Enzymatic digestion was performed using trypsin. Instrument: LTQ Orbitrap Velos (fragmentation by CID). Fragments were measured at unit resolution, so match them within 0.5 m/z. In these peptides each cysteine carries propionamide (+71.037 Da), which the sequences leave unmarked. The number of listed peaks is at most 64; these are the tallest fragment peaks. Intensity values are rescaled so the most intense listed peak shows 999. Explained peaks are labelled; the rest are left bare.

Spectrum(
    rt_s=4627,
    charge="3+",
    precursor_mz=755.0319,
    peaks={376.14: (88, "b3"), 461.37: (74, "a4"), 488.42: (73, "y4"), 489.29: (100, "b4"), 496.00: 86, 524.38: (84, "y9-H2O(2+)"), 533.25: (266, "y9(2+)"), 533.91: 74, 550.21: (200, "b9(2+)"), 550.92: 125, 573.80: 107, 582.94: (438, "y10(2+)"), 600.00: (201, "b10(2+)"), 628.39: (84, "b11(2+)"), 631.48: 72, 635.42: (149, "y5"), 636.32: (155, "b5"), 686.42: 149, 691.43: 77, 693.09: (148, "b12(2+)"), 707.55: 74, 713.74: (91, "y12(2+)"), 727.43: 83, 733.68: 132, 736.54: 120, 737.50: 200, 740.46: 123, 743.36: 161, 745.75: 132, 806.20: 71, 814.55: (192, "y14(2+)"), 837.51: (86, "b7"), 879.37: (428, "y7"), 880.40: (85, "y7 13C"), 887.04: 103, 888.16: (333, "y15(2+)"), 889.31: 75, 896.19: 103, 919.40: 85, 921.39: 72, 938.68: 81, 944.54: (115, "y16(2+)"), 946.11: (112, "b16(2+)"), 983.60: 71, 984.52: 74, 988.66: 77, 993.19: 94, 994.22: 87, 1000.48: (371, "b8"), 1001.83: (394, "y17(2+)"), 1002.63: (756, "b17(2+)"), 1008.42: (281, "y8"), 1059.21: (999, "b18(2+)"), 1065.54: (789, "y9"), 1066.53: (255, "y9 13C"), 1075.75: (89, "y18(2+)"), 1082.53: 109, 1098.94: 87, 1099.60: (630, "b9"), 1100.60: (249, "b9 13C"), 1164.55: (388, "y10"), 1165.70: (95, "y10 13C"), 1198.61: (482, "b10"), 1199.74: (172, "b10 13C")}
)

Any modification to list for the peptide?
Yes, specifically oxidation on M15.

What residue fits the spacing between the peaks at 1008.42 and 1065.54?
The step is 57.12; glycine (G) has residue mass 57.02 and matches it.

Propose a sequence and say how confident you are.
IFDIFSNYVVGEEDM[+15.9949]DLIK [0.99]